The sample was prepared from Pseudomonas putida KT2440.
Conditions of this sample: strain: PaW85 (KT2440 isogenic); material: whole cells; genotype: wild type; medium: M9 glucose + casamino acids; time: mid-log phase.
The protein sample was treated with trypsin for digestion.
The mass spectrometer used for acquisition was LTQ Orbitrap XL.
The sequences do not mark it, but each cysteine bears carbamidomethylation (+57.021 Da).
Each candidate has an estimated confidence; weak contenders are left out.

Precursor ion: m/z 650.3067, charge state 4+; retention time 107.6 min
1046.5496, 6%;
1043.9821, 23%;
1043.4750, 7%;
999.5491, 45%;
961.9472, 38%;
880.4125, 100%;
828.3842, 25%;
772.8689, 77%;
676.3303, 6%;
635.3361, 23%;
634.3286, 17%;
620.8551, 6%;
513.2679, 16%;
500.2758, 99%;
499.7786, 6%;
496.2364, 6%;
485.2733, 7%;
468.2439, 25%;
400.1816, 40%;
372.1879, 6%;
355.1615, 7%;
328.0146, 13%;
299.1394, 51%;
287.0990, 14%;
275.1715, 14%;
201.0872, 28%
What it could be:
- IGDNIYYSQGCSGHGVTYTHLAGK, probability 0.45
- LGDNIYYSQGCSGHGVTYTHLAGK, probability 0.45
Leucine and isoleucine cannot be told apart here.
Measured neutral mass: 2597.198 Da
Fragment ions (top candidate): y3 (275.17) | y15++ (772.87) | y17++ (880.41) | y18++ (961.95) | y19++ (1043.48) | b4 (400.18) | b5 (513.27) | b6 (676.33) | y16-NH3++ (828.38) | b5-NH3 (496.24) | a4 (372.19) | a5 (485.27) | internal GDN (287.10)